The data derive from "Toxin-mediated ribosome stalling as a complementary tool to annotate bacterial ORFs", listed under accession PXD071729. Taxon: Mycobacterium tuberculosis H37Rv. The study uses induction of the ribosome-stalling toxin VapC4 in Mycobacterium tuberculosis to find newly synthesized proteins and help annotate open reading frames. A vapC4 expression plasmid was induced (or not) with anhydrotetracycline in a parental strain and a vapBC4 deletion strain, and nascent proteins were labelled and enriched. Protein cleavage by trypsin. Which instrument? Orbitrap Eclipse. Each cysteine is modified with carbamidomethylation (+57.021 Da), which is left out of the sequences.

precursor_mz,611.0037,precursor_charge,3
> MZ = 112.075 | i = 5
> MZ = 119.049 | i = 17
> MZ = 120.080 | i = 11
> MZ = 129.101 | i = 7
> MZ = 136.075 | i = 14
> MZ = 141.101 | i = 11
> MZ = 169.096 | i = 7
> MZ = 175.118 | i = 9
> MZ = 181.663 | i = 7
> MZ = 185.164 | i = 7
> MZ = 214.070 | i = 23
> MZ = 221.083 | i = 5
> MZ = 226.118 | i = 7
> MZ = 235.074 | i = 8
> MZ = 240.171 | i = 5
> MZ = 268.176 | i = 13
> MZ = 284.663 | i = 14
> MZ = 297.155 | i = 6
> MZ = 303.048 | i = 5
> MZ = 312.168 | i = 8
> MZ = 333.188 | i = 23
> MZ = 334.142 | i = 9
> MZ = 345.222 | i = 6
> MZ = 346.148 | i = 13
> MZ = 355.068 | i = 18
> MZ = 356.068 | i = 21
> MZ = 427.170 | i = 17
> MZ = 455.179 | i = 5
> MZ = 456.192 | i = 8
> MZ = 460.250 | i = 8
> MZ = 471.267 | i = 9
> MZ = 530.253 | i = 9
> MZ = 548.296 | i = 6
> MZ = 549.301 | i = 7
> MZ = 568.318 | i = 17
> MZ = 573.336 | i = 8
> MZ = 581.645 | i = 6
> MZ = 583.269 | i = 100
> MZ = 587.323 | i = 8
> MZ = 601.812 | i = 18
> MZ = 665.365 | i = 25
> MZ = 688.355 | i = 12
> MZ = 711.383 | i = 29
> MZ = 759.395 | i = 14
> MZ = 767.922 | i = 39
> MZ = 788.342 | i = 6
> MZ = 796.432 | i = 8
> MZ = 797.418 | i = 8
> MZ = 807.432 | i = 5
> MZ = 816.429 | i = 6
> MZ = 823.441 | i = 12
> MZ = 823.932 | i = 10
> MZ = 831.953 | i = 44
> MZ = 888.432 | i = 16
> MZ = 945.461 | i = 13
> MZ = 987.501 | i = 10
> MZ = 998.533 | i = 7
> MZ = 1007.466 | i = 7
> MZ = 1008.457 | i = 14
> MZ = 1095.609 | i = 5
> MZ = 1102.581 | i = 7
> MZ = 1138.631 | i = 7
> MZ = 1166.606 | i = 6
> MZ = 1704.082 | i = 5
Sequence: APQIYRPPTAAPPPAGAR - 0.99
Modified residues: none
Elemental formula: C83H131N25O22
Calculated monoisotopic mass: 1829.9901 Da
Backbone bonds with an ion: 11 of 17
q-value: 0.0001
Protein's organism: Mycobacterium tuberculosis
Neutral mass: 1829.989 Da
Stretches of unproven order: Y5-R6, P7-T9, P14-A17
Ions assigned:
m/z 175.118: y1
m/z 471.267: y5
m/z 568.318: y6
m/z 284.663: y6++
m/z 665.365: y7
m/z 333.188: y7++
m/z 807.432: y9
m/z 1102.581: y12
m/z 711.383: y14++
m/z 767.922: y15++
m/z 831.953: y16++
m/z 587.323: y17+++
m/z 169.096: b2
m/z 297.155: b3
m/z 1095.609: b10
m/z 548.296: b10++
m/z 823.441: y16-NH3++
m/z 141.101: a2
m/z 226.118: int(PAG)
m/z 136.075: Y immonium